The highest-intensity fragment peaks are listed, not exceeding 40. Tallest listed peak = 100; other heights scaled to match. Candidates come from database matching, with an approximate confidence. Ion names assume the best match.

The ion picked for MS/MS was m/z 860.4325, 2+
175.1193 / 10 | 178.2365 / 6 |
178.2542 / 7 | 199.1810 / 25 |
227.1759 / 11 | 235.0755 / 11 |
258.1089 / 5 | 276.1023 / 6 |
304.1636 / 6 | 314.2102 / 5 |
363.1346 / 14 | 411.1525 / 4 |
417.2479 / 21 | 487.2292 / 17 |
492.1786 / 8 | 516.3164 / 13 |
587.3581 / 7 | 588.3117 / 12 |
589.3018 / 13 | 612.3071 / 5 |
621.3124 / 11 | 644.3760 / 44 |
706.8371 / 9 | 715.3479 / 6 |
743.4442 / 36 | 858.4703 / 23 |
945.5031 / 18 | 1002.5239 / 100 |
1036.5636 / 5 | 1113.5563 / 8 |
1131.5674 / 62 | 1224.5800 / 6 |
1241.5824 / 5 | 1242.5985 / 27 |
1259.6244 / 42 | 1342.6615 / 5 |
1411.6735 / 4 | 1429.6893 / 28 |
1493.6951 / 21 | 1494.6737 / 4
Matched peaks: 175.12 is y1 +R; 304.16 is y2 +E; 417.25 is y3 +L; 516.32 is y4 +V; 587.36 is y5 +A; 644.38 is y6 +G; 743.44 is y7 +V; 858.47 is y8 +D; 945.50 is y9 +S; 1002.52 is y10 +G; 1131.57 is y11 +E; 1259.62 is y12 +Q; 1493.70 is y14 +SM[+15.9949]; 227.18 is b2 +II; 314.21 is b3 +S; 589.30 is b5 +M[+15.9949]Q; 1113.56 is y11-H2O; 1242.60 is y12-NH3; 621.31 is y12-H2O^2+; 1342.66 is y13-CH4SO; 1429.69 is y14-CH4SO; 199.18 is a2; 235.08 is int. SM[+15.9949]; 258.11 is int. QE; 276.10 is int. M[+15.9949]Q; 363.13 is int. SM[+15.9949]Q; 492.18 is int. SM[+15.9949]QE
Sequences that fit:
#1 IISM[+15.9949]QEGSDVGAVLER: 99%
Modified residues: oxidation on M4
Molecular formula: C71H122N20O27S
Monoisotopic mass: 1718.8509 Da
Precursor error: -0.3 ppm
Matched intensity: 86%
Bonds covered: 14 of 15
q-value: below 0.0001

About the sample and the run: The sample under study is from Caenorhabditis elegans. Recorded for this sample: material: whole body; genotype: wild type; treatment: Escherichia coli OP50 (control); time: 12 h post L4 (young adult); medium: peptone-free medium plates. The enzyme used for digestion was trypsin. Spectra from Orbitrap Fusion Lumos, fragmentation method HCD.